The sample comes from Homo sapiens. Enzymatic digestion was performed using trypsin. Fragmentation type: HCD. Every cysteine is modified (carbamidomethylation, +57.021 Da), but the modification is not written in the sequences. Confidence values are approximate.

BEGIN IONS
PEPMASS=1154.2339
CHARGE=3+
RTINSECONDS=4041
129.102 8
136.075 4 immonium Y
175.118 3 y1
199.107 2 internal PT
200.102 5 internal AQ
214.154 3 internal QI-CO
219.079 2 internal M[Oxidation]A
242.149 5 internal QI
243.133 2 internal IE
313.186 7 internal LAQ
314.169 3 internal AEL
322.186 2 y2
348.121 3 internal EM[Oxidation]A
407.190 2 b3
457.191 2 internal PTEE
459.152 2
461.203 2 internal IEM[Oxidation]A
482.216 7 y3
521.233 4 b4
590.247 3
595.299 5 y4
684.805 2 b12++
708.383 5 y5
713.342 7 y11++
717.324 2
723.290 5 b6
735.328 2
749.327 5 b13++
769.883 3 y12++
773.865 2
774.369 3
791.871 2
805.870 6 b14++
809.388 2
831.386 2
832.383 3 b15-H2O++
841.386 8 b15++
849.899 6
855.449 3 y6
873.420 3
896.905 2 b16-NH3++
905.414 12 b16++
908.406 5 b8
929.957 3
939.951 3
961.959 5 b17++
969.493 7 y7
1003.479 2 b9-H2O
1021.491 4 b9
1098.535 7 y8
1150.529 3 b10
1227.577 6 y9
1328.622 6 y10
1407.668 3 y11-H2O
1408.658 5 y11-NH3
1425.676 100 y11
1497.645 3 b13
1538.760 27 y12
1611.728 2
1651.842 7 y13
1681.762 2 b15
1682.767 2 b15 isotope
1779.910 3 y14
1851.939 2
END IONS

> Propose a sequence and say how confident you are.
  YDKNSDGKIEM[Oxidation]AELAQILPTEENFLLCFR - 0.99

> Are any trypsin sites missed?
It contains 2, located after K3 and K8.

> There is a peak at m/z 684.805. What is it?
You are looking at b12++ at m/z 684.805, which corresponds to the first 12 residues (YDKNSDGKIEMA), charge 2+.

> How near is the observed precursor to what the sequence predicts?
Calculation gives m/z 1154.2303, hence an error of +3.1 ppm.

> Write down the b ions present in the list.
b3, b4, b6, b8, b9, b10, b12, b13, b14, b15, b16 and b17.